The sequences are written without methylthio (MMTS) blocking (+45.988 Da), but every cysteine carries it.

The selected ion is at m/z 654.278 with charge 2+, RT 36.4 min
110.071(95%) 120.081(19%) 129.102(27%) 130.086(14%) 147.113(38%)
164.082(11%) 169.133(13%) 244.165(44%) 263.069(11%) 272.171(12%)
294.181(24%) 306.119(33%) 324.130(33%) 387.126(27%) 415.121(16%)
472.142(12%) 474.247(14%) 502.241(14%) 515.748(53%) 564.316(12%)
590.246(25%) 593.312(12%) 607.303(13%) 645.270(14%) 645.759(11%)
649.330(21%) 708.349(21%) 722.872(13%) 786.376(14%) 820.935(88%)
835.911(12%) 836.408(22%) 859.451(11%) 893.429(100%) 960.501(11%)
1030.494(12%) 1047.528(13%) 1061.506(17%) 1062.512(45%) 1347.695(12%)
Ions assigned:
  272.171 y2 +PR
  607.303 y5 +GMF
  708.349 y6 +T
  836.408 y7 +Q
  893.429 y8 +G
  1030.494 y9 +H
  515.748 y9 2+
  590.246 y10 2+ +C
  415.121 b4
  472.142 b5 +G
  387.126 a4
  645.270 p-H2O 2+
  645.759 p-NH3 2+
  110.071 H immonium
  120.081 F immonium
Top candidate: GACHGQTGMFPR (prob. 99%)
Modifications: only the fixed ones | Molecular formula: C53H82N18O15S3 | Matched intensity: 45% | Cleavages seen: 7 of 11 | Taxon: Rattus norvegicus | Observed mass: 1306.541 Da

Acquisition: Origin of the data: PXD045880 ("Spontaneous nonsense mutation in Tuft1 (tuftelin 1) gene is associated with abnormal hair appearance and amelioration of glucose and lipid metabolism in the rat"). The origin of the sample is Rattus norvegicus. Recorded for this sample: strain: BXH6 recombinant inbred; material: liver; genotype: Tuft1 nonsense mutant. The proteins underwent trypsin digestion. MS/MS on Orbitrap Exploris 480, fragmentation by HCD.